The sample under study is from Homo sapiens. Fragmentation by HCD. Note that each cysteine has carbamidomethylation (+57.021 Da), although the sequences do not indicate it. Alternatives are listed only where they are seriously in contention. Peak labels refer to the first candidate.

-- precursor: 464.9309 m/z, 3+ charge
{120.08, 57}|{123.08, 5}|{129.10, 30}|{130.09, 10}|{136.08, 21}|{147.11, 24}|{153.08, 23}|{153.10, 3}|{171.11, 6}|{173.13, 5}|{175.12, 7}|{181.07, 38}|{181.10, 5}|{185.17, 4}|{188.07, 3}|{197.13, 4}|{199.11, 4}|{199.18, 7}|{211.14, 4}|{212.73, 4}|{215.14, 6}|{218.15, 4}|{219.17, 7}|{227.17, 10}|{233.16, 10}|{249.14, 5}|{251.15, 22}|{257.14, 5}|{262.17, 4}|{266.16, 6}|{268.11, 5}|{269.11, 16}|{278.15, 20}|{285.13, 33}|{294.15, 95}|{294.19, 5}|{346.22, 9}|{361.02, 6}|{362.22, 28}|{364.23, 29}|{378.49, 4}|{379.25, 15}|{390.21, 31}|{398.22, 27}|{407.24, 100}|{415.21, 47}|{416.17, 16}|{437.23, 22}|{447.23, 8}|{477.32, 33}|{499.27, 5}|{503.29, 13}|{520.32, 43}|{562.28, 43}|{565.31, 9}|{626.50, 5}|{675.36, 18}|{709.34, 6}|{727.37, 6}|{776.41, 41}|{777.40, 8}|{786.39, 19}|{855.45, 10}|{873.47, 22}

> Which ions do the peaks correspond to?
147.11: y_1; 278.15: y_2; 415.21: y_3; 562.28: y_4; 675.36: y_5; 776.41: y_6; 873.47: y_7; 437.23: y_7 2+; 181.07: b_1; 294.15: b_2; 407.24: b_3; 520.32: b_4; 129.10: y_1-H2O; 130.09: y_1-NH3; 855.45: y_7-H2O; 153.08: a_1; 266.16: a_2; 379.25: a_3; 171.11: int(PT-CO); 181.10: int(PT-H2O); 197.13: int(TL-H2O); 199.11: int(PT); 199.18: int(LL-CO); 211.14: int(IP); 215.14: int(TL); 227.17: int(LL); 257.14: int(FH-CO); 269.11: int(HM); 285.13: int(FH); 398.22: int(LFH); 416.17: int(FHM); 499.27: int(TLFH); 120.08: Imm-F

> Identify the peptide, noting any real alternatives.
{"(carb)-HLLIPTLFHMK": "99%"}

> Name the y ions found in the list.
y1, y2, y3, y4, y5, y6 and y7.

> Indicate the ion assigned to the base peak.
The peak at m/z 407.24 is assigned to b_3, which represents the first 3 residues (HLL), charge 1+.

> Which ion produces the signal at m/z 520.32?
For m/z 520.32, the assignment is b_4: the first 4 residues (HLLI), charge 1+.

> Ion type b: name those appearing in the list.
b1, b2, b3 and b4.